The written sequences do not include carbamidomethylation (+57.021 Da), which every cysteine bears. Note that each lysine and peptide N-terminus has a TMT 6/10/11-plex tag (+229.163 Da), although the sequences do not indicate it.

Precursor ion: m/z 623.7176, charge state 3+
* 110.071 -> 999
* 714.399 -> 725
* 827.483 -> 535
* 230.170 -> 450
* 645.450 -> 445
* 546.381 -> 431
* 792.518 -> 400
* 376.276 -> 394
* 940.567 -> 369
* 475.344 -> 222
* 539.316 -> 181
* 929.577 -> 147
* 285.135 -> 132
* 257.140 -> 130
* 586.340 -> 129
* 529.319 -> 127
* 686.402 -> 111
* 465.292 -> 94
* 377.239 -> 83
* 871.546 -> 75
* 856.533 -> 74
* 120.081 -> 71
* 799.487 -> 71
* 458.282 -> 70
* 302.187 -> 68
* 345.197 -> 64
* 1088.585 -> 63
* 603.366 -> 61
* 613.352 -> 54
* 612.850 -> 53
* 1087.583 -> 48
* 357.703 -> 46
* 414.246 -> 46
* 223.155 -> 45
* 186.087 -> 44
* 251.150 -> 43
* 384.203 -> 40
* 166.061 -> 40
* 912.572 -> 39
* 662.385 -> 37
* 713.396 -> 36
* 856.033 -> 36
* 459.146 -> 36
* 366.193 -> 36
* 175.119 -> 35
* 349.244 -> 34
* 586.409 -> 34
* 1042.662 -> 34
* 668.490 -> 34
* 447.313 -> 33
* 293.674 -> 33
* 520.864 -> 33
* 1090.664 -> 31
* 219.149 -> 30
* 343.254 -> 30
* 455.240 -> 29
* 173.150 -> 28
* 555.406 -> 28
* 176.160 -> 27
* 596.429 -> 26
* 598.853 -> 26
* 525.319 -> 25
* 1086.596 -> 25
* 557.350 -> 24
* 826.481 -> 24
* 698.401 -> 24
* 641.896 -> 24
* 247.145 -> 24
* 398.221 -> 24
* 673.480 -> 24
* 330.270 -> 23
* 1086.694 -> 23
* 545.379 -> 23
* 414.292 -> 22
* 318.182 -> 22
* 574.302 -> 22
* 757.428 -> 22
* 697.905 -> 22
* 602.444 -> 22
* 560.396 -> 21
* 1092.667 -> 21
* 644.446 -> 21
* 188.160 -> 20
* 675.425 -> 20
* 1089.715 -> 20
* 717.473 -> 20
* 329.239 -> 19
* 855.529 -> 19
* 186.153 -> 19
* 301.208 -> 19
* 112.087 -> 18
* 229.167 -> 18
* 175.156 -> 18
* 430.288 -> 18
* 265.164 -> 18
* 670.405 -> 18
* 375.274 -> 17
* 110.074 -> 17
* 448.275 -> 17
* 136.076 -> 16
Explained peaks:
* 376.276 = y_1+
* 475.344 = y_2+
* 546.381 = y_3+
* 645.450 = y_4+
* 792.518 = y_5+
* 929.577 = y_6+
* 465.292 = y_6++
* 1042.662 = y_7+
* 345.197 = b_1+
* 458.282 = b_2+
* 529.319 = b_3+
* 586.340 = b_4+
* 714.399 = b_5+
* 827.483 = b_6+
* 940.567 = b_7+
* 539.316 = b_8++
* 612.850 = b_9++
* 662.385 = b_10++
* 697.905 = b_11++
* 430.288 = a_2+
* 686.402 = a_5+
* 799.487 = a_6+
* 912.572 = a_7+
* 186.087 = int GQ
* 219.149 = int FV-CO
* 223.155 = int IH-CO
* 247.145 = int FV
* 251.150 = int IH
* 257.140 = int HF-CO
* 285.135 = int HF
* 318.182 = int FVA
* 384.203 = int HFV
* 398.221 = int IHF
* 455.240 = int HFVA
* 110.071 = imm H
* 120.081 = imm F
* 230.170 = whole tag
* 613.352 = b_9++ M+1
* 698.401 = b_11++ M+1
What it could be: {"DLAGQIIHFVAVK": "99%"}
Modified residues: only the fixed ones | Molecular formula: C82[13C]8H147N19[15N]2O21 | Precursor error: +1.1 ppm | Explained intensity: 79% | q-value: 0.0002 | From protein: Diguanylate cyclase/phosphodiesterase with PAS/PAC sensor(S) (Synpcc7942_1859, Q31M30) | Taxon: Synechococcus elongatus | Order not fixed by the main ion series: none

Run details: Organism: Synechococcus elongatus PCC 7942 = FACHB-805. Experimental condition: strain: PCC 7942; time: dusk; extract: insoluble pellet fraction. The protease here was trypsin. The measurements used Orbitrap Fusion Lumos as the mass spectrometer and HCD for fragmentation.